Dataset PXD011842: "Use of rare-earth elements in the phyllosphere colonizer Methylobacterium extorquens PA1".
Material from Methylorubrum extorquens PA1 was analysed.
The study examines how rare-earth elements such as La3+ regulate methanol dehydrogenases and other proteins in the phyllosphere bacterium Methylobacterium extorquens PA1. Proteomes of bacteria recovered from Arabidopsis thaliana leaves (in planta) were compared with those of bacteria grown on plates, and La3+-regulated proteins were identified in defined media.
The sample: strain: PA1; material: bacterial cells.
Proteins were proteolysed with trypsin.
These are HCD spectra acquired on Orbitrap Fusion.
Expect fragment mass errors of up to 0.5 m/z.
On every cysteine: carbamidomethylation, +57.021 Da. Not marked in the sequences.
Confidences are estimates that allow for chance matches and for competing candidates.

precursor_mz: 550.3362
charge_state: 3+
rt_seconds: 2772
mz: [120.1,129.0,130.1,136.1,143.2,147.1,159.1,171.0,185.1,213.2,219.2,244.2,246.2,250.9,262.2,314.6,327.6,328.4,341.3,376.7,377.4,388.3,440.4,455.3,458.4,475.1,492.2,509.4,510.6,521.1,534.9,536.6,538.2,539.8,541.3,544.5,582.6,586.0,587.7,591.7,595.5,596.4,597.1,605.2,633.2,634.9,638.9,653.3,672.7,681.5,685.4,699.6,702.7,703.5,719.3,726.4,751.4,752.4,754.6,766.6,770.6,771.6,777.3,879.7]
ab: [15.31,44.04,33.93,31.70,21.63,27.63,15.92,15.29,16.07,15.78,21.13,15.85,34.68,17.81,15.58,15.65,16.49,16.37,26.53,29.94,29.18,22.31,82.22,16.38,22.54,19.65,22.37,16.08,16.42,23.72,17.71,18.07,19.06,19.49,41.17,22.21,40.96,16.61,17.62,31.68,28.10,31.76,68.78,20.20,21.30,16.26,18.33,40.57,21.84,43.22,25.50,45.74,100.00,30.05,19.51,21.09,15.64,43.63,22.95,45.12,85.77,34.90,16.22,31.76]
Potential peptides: {"RLGITGTALGNHLVVK": "99%"}
PTMs: none | Share of listed intensity explained: 40% | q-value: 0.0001 | Neutral mass: 1647.987 Da
Annotation:
y1 +K: 147.1
y2 +V: 246.2
y4 +LV: 458.4
y5 +H: 595.5
y7 +GN: 766.6
y8 +L: 879.7
b7: 699.6
b8 +A: 770.6
b12²⁺: 596.4
b13²⁺ +L: 653.3
b14²⁺ +V: 702.7
b15²⁺ +V: 752.4
b4 or y8²⁺: 440.4
b7-H2O or y14-H2O²⁺: 681.5
precursor-H2O³⁺: 544.5
b8 13C: 771.6